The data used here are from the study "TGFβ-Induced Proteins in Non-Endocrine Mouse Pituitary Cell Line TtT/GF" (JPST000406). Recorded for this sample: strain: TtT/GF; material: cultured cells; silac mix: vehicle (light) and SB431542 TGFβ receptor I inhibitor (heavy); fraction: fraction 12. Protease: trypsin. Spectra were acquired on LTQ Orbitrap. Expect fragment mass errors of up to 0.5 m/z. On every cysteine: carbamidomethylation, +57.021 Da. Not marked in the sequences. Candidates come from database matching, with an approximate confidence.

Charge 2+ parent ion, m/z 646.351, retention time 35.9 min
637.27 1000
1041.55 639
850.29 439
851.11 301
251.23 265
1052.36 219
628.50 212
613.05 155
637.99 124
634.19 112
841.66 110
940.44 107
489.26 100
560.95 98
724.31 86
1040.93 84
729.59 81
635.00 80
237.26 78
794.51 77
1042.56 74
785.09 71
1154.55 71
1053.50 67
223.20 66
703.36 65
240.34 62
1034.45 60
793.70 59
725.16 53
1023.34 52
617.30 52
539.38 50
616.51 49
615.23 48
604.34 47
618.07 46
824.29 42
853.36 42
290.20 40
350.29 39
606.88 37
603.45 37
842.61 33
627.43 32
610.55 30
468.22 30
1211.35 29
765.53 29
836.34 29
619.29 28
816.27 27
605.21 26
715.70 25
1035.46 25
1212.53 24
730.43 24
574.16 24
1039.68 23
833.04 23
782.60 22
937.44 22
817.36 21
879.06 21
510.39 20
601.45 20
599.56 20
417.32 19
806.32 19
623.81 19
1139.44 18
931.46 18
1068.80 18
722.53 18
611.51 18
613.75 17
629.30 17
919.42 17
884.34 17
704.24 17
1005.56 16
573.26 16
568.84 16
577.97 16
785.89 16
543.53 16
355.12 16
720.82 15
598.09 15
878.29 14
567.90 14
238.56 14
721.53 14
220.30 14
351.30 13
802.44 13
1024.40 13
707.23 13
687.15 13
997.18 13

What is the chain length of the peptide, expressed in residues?
Residue count: 12.

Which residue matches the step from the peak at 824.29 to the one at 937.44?
Measured gap 113.15 versus residue mass 113.08: a match to leucine or isoleucine (L/I).

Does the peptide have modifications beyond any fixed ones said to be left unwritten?
Yes, modified as follows: a heavy SILAC label on K12.

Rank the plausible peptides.
HLTSAQSVLDSK[+6.0201]
ID confidence: 99%

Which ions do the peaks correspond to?
251.23,b2
468.22,y4
510.39,b5
637.27,prec-H2O²⁺
824.29,b8
836.34,y8-NH3
853.36,y8
937.44,b9
940.44,y9
1034.45,b10-H2O
1041.55,y10
1042.56,y10 iso1
1052.36,b10
1053.50,b10 iso1
1154.55,y11

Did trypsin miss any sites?
The peptide contains none.

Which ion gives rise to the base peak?
m/z 637.27 is labelled prec-H2O²⁺, which refers to the whole peptide after loss of water.

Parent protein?
3-beta-hydroxysteroid-Delta(8),Delta(7)-isomerase (Ebp, P70245), residues 210 to 221.

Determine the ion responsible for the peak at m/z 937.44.
m/z 937.44 = b9; the first 9 residues (HLTSAQSVL), charge 1+.